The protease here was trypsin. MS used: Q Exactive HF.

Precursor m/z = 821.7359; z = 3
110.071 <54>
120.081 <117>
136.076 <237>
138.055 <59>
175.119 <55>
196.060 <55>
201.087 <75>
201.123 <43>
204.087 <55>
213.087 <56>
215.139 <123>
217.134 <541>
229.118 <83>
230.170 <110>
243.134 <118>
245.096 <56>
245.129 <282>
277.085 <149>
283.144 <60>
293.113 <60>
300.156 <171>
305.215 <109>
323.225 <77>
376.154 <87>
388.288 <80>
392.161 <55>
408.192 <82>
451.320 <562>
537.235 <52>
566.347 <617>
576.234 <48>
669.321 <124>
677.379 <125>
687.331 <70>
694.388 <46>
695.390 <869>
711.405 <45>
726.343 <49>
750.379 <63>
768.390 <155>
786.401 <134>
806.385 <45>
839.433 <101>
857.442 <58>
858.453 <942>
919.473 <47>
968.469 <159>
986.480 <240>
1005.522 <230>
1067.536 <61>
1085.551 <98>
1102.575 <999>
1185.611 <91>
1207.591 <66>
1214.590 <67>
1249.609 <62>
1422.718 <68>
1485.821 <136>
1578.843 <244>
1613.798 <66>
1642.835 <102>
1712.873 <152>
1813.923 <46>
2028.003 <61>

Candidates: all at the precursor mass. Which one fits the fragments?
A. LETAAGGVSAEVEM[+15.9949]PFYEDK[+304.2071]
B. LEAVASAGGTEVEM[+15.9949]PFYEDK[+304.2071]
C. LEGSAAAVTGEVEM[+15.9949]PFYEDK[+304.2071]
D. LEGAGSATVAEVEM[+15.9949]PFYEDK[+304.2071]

Choose D, LEGAGSATVAEVEM[+15.9949]PFYEDK[+304.2071]. Counting the matched b and y ions gives 13 for A, 12 for B, 13 for C and 15 for D.

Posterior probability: 0.99
Ions assigned: y6 = 1102.58, y4 = 858.45, y3 = 695.39, y2 = 566.35, y1 = 451.32, internal PF-CO = 217.13, internal PF = 245.13, b11 = 986.48, immonium Y = 136.08, y5 = 1005.52, b3 = 300.16, b11-H2O = 968.47, b9-H2O = 768.39, y12-CH4SO = 1712.87, internal EM[+15.9949] = 277.09, b9 = 786.40, y3-H2O = 677.38, b8-H2O = 669.32, a2 = 215.14, b2 = 243.13, immonium F = 120.08, cleaved tag = 305.22, b10-H2O = 839.43, b12 = 1085.55, y7-CH4SO = 1185.61, internal VEM[+15.9949] = 376.15, internal EV = 229.12, internal PFY = 408.19, internal AE = 201.09, b8 = 687.33, b13 = 1214.59, y11-CH4SO = 1613.80, y7 = 1249.61, b12-H2O = 1067.54, internal YE = 293.11, b10 = 857.44, internal M[+15.9949]P = 245.10, internal M[+15.9949]PF = 392.16, internal PFYE = 537.24, y13-CH4SO = 1813.92, internal TV = 201.12